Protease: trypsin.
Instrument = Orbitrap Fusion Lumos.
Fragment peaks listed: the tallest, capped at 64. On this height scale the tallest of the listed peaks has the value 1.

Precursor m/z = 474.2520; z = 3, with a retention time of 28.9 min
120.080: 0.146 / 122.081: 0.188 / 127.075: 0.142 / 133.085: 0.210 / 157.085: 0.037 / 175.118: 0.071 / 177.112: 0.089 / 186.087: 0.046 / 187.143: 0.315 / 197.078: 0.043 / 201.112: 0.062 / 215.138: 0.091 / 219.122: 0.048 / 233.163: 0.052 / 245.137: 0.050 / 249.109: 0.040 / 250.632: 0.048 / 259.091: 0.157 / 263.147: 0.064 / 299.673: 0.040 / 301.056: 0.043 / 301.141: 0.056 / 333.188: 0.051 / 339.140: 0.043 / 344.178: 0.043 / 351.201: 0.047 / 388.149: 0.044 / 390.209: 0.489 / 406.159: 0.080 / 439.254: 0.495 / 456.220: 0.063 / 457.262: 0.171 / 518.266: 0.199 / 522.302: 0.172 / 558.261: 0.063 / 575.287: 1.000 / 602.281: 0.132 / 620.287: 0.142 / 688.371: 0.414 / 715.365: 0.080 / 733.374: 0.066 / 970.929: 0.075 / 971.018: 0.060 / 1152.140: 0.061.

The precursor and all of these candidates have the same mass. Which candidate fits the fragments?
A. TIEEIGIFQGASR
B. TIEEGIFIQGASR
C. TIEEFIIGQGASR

Selected: C, TIEEFIIGQGASR. Matched b and y fragment ions: 6 for A, 6 for B and 10 for C.

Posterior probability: 0.99
Fragment matches:
immonium F: 120.080
y1: 175.118
int. GQ: 186.087
a2: 187.143
b2: 215.138
y5-H2O++: 250.632
int. EE: 259.091
y3: 333.188
b3: 344.178
int. EEF-H2O: 388.149
y4: 390.209
int. EEF: 406.159
y5: 518.266
y6-NH3: 558.261
y6: 575.287
b5-H2O: 602.281
b5: 620.287
y7: 688.371
b6-H2O: 715.365
b6: 733.374